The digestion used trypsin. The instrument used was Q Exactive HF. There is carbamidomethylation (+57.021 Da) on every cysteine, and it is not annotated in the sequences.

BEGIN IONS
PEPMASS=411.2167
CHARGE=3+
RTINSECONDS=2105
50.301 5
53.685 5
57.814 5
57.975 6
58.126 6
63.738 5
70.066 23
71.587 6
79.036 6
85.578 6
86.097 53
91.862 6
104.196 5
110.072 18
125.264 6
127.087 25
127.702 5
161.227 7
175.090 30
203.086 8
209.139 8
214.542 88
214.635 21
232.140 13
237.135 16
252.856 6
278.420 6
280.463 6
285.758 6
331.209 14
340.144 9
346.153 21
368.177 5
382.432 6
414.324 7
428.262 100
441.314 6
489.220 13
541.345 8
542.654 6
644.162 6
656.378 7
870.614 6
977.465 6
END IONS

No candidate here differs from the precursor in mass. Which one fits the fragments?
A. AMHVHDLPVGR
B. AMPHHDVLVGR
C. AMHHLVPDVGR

A.

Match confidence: 0.99
Assignments:
* 70.066 = immonium P
* 86.097 = immonium L/I
* 110.072 = immonium H
* 175.090 = a2+
* 203.086 = b2+
* 209.139 = internal HV-CO
* 214.635 = y4++
* 232.140 = y2+
* 237.135 = internal HV
* 331.209 = y3+
* 340.144 = b3+
* 346.153 = b6++
* 368.177 = internal MHV
* 428.262 = y4+
* 489.220 = internal HVHD
* 541.345 = y5+
* 656.378 = y6+